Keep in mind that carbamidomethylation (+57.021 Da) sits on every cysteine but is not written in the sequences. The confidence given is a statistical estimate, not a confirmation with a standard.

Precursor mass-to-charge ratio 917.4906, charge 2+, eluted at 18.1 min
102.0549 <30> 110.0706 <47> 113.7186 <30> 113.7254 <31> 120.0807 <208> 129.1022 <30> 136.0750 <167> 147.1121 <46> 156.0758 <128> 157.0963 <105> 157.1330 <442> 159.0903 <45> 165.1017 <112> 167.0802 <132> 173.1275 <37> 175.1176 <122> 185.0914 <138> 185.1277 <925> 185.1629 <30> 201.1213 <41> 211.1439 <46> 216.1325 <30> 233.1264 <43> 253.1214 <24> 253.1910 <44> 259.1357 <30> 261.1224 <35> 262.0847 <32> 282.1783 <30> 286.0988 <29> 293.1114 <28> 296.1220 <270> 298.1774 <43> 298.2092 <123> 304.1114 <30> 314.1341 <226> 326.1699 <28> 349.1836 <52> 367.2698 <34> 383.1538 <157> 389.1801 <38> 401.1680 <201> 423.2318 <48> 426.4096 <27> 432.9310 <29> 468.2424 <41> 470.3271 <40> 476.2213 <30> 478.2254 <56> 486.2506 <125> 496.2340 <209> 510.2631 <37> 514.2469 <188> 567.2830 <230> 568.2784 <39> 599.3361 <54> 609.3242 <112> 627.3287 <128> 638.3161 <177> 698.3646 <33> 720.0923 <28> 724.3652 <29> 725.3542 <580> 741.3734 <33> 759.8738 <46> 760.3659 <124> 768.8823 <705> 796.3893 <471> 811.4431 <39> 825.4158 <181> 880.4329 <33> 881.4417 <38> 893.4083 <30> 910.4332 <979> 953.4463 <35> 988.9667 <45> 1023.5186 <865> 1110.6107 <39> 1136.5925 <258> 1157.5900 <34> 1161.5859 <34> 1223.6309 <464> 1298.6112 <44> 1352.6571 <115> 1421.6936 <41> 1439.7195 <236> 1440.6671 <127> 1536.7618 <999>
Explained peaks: 175.1176 y1+ | 423.2318 y3+ | 510.2631 y4+ | 567.2830 y5+ | 638.3161 y6+ | 725.3542 y7+ | 796.3893 y8+ | 910.4332 y9+ | 1023.5186 y10+ | 1136.5925 y11+ | 1223.6309 y12+ | 1352.6571 y13+ | 1439.7195 y14+ | 1536.7618 y15+ | 768.8823 y15++ | 825.4158 y16++ | 185.1277 b2+ | 298.2092 b3+ | 698.3646 b7+ | 811.4431 b8+ | 893.4083 y9-NH3+ | 1421.6936 y14-H2O+ | 759.8738 y15-H2O++ | 760.3659 y15-NH3++ | 157.1330 a2+ | 157.0963 int(PS-CO) | 167.0802 int(PS-H2O) | 173.1275 int(SL-CO) | 185.0914 int(PS) | 201.1213 int(SL) | 211.1439 int(LP) | 286.0988 int(SES-H2O) | 296.1220 int(PSE-H2O) | 304.1114 int(SES) | 314.1341 int(PSE) | 514.2469 int(PSESL) | 627.3287 int(PSESLL) | 102.0549 immonium E | 120.0807 immonium F
Peptide matches:
  ALLPSESLLNASAGSTFR: very strong, 99%
PTMs: none; Error: +1.9 ppm; Matched intensity: 78%; Taxon: Dictyostelium discoideum; Precursor neutral mass: 1832.967 Da

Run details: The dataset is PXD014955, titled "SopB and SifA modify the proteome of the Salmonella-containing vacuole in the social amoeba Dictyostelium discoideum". Species listed for the study: Dictyostelium discoideum and Salmonella enterica subsp. enterica serovar Typhimurium str. 14028S. Sample details: fraction: gel slice 7. Digestion protease: trypsin. Which instrument and fragmentation? Q Exactive and HCD.